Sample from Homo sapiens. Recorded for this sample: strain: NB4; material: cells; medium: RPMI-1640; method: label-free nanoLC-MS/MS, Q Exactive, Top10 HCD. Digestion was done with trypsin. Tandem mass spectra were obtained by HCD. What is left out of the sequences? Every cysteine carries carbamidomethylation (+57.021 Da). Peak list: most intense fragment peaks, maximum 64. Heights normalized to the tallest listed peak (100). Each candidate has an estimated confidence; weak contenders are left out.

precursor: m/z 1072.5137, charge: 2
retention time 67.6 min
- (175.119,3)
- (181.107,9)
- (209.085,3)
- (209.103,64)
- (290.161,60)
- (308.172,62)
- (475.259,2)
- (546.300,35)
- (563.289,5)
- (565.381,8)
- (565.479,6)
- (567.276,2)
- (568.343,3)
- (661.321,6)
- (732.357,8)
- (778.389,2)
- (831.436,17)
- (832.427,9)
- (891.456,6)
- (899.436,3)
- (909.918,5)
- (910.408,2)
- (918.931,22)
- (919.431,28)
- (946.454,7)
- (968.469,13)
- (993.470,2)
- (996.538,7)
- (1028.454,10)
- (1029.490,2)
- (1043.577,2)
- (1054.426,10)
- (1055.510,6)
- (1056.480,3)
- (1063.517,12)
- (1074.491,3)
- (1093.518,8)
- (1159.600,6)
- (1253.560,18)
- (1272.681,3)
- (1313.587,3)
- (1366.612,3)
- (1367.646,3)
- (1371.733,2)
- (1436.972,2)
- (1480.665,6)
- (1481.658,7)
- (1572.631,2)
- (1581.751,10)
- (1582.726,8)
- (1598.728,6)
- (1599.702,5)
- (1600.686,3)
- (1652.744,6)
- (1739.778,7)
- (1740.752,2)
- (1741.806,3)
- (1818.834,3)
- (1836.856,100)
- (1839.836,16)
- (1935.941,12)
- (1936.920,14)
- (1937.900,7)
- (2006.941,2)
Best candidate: HAVPSATNLCFDVADAGAATR
Estimated probability: 99%
Modified residues: only the fixed ones
Elemental formula: C90H142N28O31S
Bond coverage: 17 of 20
Precursor neutral mass: 2143.013 Da
Order not fixed by the main ion series: G17-T20
Peak annotations: y18 at 1836.856 | b2 at 209.103 | b3 at 308.172 | b3-18 at 290.161 | y6 at 546.300 | y18^2+ 13C at 919.431 | y18^2+ at 918.931 | y12 at 1253.560 | y9 at 831.436 | y19^2+ at 968.469 | p-18^2+ at 1063.517 | y19 at 1935.941 | y15 at 1581.751 | a2 at 181.107 | y11 at 1093.518 | y8 at 732.357 | y10 at 946.454 | y17 at 1739.778 | y14 13C at 1481.658 | b9 at 891.456 | y14 at 1480.665 | b15 at 1598.728 | y16 at 1652.744 | y7 at 661.321 | y18-18^2+ at 909.918 | b6 at 563.289 | y1 at 175.119 | y18-18 at 1818.834 | b12 at 1313.587 | y18-17^2+ at 910.408 | b8 at 778.389 | y20 at 2006.941 | y5 at 475.259